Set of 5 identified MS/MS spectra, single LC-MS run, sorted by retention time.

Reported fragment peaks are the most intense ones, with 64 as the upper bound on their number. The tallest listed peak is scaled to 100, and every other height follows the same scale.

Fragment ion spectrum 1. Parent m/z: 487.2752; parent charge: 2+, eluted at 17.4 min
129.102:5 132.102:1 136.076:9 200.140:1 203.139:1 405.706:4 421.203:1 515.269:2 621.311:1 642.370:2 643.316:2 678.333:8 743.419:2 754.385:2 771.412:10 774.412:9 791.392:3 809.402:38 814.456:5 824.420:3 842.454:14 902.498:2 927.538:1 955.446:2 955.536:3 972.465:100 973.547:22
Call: AKSRAQEAL
Probability: 99%
Chemical formula: C40H72N14O14 | Calculated monoisotopic mass: 972.5352 Da | Error: +0.6 ppm | Source protein: Laminin subunit gamma-2 (LAMC2, Q13753) | Position in protein: 930-938 | Residues the ladder does not order: S3-Q6
Peak assignments: 973.547 = prec | 842.454 = b8 | 771.412 = b7 | 774.412 = y7 | 814.456 = a8 | 902.498 = y8 | 743.419 = a7 | 754.385 = b7-NH3 | 642.370 = b6 | 203.139 = y2 | 132.102 = y1 | 200.140 = b2

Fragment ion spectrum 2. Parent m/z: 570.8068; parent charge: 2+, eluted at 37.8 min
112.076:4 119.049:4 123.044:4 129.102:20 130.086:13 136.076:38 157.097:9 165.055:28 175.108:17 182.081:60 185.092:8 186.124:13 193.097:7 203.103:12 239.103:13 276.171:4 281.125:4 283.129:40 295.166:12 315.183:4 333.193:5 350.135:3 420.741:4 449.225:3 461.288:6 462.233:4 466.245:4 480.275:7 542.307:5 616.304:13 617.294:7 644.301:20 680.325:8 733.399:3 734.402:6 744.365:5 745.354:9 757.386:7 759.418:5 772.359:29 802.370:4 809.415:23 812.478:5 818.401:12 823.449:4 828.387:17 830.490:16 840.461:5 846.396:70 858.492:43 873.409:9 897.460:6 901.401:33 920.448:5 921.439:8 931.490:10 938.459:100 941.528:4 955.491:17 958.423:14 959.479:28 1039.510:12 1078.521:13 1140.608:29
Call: GKFKPNSVTY
Probability: 99%
Chemical formula: C53H81N13O15 | Calculated monoisotopic mass: 1139.5975 Da | Error: +1.3 ppm | Source protein: ATP-dependent RNA helicase DHX30 (DHX30, Q7L2E3) | Position in protein: 1039-1048 | Residues the ladder does not order: G1-K2, P5-S7
Peak assignments: 938.459 = y8-NH3 | 182.081 = y1 | 858.492 = b8 | 283.129 = y2 | 136.076 = imm. Y | 1140.608 = prec | 955.491 = y8 | 830.490 = a8 | 186.124 = b2 | 680.325 = y6 | 480.275 = b9++ | 461.288 = b4 | 759.418 = b7 | 333.193 = b3 | 941.528 = b9-H2O | 315.183 = b3-H2O | 420.741 = b8-H2O++
Looks chimeric with: TTEERTQLY (2+), giving 203.103 = b2 | 295.166 = y2 | 617.294 = b5 | 809.415 = y6 | 846.396 = b7 | 959.479 = b8 | 1039.510 = y8

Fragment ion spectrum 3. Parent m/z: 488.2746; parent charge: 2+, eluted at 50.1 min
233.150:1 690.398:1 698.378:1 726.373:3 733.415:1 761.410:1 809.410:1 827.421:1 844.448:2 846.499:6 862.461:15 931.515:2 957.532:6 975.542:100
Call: ERLRGMTL
Probability: 90%
Chemical formula: C40H74N14O12S | Calculated monoisotopic mass: 974.5331 Da | Error: +1.5 ppm | Source protein: Villin-1 (VIL1, P09327) | Position in protein: 186-193 | Residues the ladder does not order: L3-M6
Peak assignments: 975.542 = prec | 846.499 = y7 | 726.373 = b6-NH3 | 844.448 = b7 | 827.421 = b7-NH3 | 690.398 = y6 | 233.150 = y2

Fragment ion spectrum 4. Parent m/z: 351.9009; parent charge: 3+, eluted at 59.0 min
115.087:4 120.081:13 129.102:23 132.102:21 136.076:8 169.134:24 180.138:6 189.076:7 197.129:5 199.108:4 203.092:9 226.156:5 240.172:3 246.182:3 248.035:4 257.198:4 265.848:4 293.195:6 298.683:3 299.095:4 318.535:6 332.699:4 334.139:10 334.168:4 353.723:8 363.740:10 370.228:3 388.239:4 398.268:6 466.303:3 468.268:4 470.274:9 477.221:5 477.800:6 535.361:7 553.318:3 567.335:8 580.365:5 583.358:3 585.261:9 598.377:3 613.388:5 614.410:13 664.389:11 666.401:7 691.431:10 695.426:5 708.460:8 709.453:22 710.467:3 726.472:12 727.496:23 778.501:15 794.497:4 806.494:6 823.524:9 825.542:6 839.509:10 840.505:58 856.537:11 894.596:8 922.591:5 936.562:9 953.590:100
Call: KKMPKIPVL
Probability: 99%
Chemical formula: C50H92N12O10S | Calculated monoisotopic mass: 1052.6780 Da | Error: +2.7 ppm | Source protein: TRPM8 channel-associated factor 1 (TCAF1, Q9Y4C2) | Position in protein: 197-205 | Residues the ladder does not order: P4-K5
Peak assignments: 129.102 = b2++ | 132.102 = y1 | 726.472 = b6 | 363.740 = b6++ | 823.524 = b7 | 708.460 = b6-H2O | 894.596 = a8 | 535.361 = internal-PKIPV | 806.494 = b7-NH3 | 613.388 = b5 | 922.591 = b8 | 257.198 = b2 | 388.239 = b3 | 468.268 = b4-NH3 | 370.228 = b3-H2O | 240.172 = b2-NH3 | 298.683 = b5-NH3++

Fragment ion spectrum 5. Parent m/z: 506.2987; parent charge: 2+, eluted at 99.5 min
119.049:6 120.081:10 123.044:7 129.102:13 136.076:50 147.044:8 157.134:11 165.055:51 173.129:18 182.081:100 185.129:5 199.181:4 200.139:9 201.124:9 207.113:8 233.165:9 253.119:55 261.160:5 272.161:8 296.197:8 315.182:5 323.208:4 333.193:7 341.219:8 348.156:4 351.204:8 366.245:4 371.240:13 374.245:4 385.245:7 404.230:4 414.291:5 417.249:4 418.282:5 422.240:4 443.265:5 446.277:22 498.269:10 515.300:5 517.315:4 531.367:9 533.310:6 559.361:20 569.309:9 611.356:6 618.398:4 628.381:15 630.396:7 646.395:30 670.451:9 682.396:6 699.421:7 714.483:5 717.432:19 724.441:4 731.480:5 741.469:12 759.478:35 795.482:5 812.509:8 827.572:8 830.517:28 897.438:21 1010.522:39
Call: GKFILSIAY
Probability: 99%
Chemical formula: C50H78N10O12 | Calculated monoisotopic mass: 1010.5801 Da | Error: +2.7 ppm | Source protein: Superkiller complex protein 8 (SKIC8, Q9GZS3) | Position in protein: 148-156 | Residues the ladder does not order: G1-F3
Peak assignments: 182.081 = y1 | 253.119 = y2 | 136.076 = imm. Y | 759.478 = b7 | 646.395 = b6 | 830.517 = b8 | 446.277 = b4 | 559.361 = b5 | 173.129 = internal-LS-CO | 628.381 = b6-H2O | 371.240 = b7-H2O++ | 741.469 = b7-H2O | 157.134 = internal-IA-CO | 120.081 = imm. F | 233.165 = internal-FI-CO | 531.367 = a5 | 201.124 = internal-LS | 812.509 = b8-H2O | 272.161 = internal-SIA | 385.245 = internal-LSIA | 333.193 = b3 | 418.282 = a4 | 261.160 = internal-FI | 731.480 = a7 | 315.182 = b3-H2O | 185.129 = internal-IA | 618.398 = a6 | 374.245 = internal-FIL

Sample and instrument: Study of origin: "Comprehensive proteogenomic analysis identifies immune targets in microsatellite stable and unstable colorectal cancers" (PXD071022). Sampled organism(s): Homo sapiens. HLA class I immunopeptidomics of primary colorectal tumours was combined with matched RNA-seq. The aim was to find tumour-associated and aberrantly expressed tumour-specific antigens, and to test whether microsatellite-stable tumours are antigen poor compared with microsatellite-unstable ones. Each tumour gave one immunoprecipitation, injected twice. Recorded for this sample: material: primary tumor tissue (colon); clinical group: colorectal adenocarcinoma; extract: HLA class I peptides (W6/32 immunoprecipitation). Data were acquired on peptides that had not been treated with a protease. Which instrument? Orbitrap Ascend.